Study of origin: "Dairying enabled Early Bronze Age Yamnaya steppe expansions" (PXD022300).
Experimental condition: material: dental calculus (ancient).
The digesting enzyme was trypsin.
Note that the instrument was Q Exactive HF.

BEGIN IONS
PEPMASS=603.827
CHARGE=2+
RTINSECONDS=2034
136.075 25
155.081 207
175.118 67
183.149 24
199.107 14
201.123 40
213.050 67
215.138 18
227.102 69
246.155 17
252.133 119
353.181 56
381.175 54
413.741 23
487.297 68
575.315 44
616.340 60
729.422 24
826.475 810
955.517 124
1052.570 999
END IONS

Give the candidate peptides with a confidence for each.
1. GPPEPIEAAVAR (99%)

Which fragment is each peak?
y_1 +R	175.12
y_2 +A	246.16
y_5 +AAV	487.30
y_6 +E	616.34
y_7 +I	729.42
y_8 +P	826.48
y_8^2+	413.74
y_9 +E	955.52
y_10 +P	1052.57
y_11^2+ +P	575.32
b_2 +GP	155.08
b_3 +P	252.13
b_4 +E	381.18
a_4	353.18
int(PE-CO)	199.11
int(PE)	227.10

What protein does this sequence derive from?
Lactotransferrin (LTF, P02788), residues 159 to 170.

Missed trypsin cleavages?
Missed cleavages: none.

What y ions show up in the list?
y1, y2, y5, y6, y7, y8, y9, y10 and y11.

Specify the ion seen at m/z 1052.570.
m/z 1052.570 is assigned as y_10, that is, the last 10 residues (PEPIEAAVAR), charge 1+.